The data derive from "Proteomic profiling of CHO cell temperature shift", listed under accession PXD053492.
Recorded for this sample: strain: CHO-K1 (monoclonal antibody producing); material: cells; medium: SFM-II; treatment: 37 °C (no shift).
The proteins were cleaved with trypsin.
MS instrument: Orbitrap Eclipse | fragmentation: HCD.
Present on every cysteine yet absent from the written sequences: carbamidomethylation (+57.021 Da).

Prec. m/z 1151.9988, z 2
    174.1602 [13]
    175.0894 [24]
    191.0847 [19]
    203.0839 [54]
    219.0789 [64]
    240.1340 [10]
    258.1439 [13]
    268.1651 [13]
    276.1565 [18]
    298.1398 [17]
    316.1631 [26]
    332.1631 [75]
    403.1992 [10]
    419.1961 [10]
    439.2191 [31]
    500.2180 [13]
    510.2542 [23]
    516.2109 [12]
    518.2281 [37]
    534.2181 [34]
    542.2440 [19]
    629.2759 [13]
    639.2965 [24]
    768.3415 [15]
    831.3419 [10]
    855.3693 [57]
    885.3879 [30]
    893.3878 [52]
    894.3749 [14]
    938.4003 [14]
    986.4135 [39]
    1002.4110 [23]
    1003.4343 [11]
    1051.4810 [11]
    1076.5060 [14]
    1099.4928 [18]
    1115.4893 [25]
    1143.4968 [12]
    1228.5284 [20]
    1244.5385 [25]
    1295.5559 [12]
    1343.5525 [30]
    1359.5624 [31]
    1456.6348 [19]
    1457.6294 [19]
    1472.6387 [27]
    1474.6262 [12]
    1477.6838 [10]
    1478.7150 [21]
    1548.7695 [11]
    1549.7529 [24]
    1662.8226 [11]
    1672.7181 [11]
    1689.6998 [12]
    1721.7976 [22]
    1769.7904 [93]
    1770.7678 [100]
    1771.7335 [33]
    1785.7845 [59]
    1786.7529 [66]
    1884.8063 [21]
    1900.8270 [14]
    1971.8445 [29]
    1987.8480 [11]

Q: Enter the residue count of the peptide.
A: 20 residues.

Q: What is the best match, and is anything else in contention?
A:
1. M[Oxidation]ALSDPSELDELMSEEAYEK [85%]
2. MALSDPSELDELM[Oxidation]SEEAYEK [15%]
Positional isomers that this scan does not fully resolve.

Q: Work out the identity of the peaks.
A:
m/z 191.0847: a2
m/z 219.0789: b2
m/z 258.1439: y2-H2O
m/z 268.1651: b3-CH4SO
m/z 276.1565: y2
m/z 332.1631: b3
m/z 419.1961: b4
m/z 439.2191: y3
m/z 510.2542: y4
m/z 516.2109: b5-H2O
m/z 534.2181: b5
m/z 542.2440: internal PSELD
m/z 639.2965: y5
m/z 768.3415: y6
m/z 855.3693: y7
m/z 885.3879: y15 2+
m/z 986.4135: y8
m/z 1099.4928: y9
m/z 1143.4968: precursor-NH3 2+
m/z 1228.5284: y10
m/z 1343.5525: y11
m/z 1456.6348: y12
m/z 1457.6294: y12 13C
m/z 1672.7181: y14
m/z 1769.7904: y15
m/z 1884.8063: y16
m/z 1971.8445: y17

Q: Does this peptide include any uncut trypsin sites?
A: No.

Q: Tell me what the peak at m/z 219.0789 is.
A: At m/z 219.0789 the ion is b2, which denotes the first 2 residues (MA), charge 1+.